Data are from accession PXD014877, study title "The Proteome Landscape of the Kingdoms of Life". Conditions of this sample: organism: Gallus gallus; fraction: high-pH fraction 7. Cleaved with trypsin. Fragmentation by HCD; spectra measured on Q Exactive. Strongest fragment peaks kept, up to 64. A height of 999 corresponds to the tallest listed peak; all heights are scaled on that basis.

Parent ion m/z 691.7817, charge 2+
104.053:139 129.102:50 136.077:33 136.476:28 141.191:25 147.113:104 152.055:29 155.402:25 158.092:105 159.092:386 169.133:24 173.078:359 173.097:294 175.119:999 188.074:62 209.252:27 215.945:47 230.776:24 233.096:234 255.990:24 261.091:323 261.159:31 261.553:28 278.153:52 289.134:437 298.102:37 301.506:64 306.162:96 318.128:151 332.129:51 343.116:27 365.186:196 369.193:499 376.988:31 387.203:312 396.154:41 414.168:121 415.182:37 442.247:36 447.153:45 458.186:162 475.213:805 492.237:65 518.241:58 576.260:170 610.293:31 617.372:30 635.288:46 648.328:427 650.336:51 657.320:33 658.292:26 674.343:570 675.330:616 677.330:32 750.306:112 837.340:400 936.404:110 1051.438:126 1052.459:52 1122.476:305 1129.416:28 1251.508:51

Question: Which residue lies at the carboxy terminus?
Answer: R, that is, arginine.

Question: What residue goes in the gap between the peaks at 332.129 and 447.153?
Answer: A gap of 115.024 fits aspartate (D), residue mass 115.027.

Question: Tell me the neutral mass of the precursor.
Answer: The neutral mass is 1381.549 Da, from (m/z − 1.00728) × 2.

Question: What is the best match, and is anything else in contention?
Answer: {"MEADVSDEEMAR": "99%"}

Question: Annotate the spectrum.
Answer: 104.053 imm(M), 158.092 y1-NH3, 175.119 y1, 233.096 a2, 261.091 b2, 332.129 b3, 415.182 internal EADV, 447.153 b4, 635.288 y5, 750.306 y6, 837.340 y7, 936.404 y8, 1051.438 y9, 1122.476 y10, 1251.508 y11

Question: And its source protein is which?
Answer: M-phase phosphoprotein 6 (MPHOSPH6, A0A8V0XXU2, Gallus gallus), residues 180 to 191.

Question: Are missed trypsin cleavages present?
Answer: No missed cleavages.